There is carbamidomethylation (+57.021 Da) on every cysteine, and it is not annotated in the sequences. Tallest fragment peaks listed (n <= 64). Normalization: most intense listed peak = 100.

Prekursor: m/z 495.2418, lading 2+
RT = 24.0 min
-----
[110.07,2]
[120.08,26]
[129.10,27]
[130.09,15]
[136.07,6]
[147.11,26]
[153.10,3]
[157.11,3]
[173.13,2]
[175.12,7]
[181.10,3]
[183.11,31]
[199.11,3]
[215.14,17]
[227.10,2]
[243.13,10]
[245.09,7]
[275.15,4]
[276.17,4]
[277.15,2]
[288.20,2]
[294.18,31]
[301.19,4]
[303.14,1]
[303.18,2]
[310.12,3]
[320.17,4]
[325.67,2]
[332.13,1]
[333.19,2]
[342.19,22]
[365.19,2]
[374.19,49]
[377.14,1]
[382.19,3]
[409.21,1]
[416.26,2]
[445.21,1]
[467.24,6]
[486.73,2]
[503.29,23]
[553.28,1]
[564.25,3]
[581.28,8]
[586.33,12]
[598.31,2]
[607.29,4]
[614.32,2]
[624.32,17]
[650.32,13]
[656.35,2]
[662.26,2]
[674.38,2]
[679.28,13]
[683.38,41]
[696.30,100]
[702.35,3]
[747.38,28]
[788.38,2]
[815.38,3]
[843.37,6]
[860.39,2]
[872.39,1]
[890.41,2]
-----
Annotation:
147.11,y1
294.18,y2
409.21,y3
320.17,b2
467.24,b3
581.28,b4
696.30,b5
843.37,b6
129.10,y1-H2O
130.09,y1-NH3
276.17,y2-H2O
277.15,y2-NH3
303.14,b2-NH3
564.25,b4-NH3
679.28,b5-NH3
553.28,a4
815.38,a6
486.73,p-NH3++
377.14,int. FND
120.08,F immonium
136.07,Y immonium
Hits:
* RYFNDFK - 99%
Elemental formula: C47H64N12O12
Calculated mass: 988.4767 Da
Mass error: -7.7 ppm
Intensity explained: 45%
Backbone bonds with an ion: 5 of 6
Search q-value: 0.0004
Protein match: Peptidase family M1, membrane alanine aminopeptidase (Fjoh_1191, A5FKP8)
Taxon: Flavobacterium johnsoniae
Neutral mass: 988.469 Da

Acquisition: Sample species: Flavobacterium johnsoniae UW101. Experimental condition: strain: UW101; material: soluble fraction; extract: SDS-PAGE gel bands, trypsin digest. The enzyme used for digestion was trypsin. Spectra from Orbitrap Fusion Lumos.